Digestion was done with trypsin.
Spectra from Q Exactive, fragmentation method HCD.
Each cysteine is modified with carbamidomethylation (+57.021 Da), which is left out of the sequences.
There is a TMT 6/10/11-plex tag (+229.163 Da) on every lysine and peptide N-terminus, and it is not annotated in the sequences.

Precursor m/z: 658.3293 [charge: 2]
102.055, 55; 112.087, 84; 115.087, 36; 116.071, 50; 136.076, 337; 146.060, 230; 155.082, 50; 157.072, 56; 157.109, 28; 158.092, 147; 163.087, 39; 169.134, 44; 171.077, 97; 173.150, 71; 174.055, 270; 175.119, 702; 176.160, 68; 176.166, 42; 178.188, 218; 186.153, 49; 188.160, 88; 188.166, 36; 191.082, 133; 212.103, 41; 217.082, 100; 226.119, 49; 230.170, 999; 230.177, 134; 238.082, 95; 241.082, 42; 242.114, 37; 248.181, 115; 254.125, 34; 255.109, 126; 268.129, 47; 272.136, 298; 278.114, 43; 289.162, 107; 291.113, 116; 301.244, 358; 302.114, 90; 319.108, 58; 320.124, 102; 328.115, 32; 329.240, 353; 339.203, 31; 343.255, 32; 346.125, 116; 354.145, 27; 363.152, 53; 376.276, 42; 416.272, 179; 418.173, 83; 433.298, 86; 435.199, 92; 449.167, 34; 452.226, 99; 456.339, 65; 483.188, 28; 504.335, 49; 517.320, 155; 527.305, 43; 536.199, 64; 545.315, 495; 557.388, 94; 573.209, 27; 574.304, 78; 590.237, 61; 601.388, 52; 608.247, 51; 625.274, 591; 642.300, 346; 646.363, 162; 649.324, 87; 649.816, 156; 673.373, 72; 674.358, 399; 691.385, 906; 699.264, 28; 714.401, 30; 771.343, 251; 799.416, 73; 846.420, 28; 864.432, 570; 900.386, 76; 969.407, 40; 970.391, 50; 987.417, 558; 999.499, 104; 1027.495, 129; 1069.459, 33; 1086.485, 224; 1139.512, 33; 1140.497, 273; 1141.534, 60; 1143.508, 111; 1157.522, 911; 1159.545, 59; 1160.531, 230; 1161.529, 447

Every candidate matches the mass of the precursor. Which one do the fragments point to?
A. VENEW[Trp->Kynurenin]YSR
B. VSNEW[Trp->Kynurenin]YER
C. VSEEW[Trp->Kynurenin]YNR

VSEEW[Trp->Kynurenin]YNR (C).

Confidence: 90%
Peaks accounted for: 102.055 -> immonium E, 112.087 -> immonium R-NH3, 136.076 -> immonium Y, 157.109 -> y(1)-H2O, 158.092 -> y(1)-NH3, 175.119 -> y(1), 217.082 -> SE internal, 230.170 -> cleaved tag, 272.136 -> y(2)-NH3, 278.114 -> YN internal, 289.162 -> y(2), 301.244 -> a(1), 302.114 -> EW[Trp->Kynurenin]-H2O internal, 320.124 -> EW[Trp->Kynurenin] internal, 328.115 -> SEE-H2O internal, 329.240 -> b(1), 346.125 -> SEE internal, 354.145 -> W[Trp->Kynurenin]Y internal, 416.272 -> b(2), 435.199 -> y(3)-NH3, 449.167 -> EEW[Trp->Kynurenin] internal, 452.226 -> y(3), 483.188 -> EW[Trp->Kynurenin]Y internal, 517.320 -> a(3), 527.305 -> b(3)-H2O, 536.199 -> SEEW[Trp->Kynurenin] internal, 545.315 -> b(3), 625.274 -> y(4)-NH3, 642.300 -> y(4), 646.363 -> a(4), 649.324 -> prec-H2O^2, 649.816 -> prec-NH3^2, 674.358 -> b(4), 771.343 -> y(5), 846.420 -> b(5)-H2O, 864.432 -> b(5), 900.386 -> y(6), 969.407 -> y(7)-H2O, 970.391 -> y(7)-NH3, 987.417 -> y(7), 999.499 -> a(6), 1027.495 -> b(6), 1141.534 -> b(7)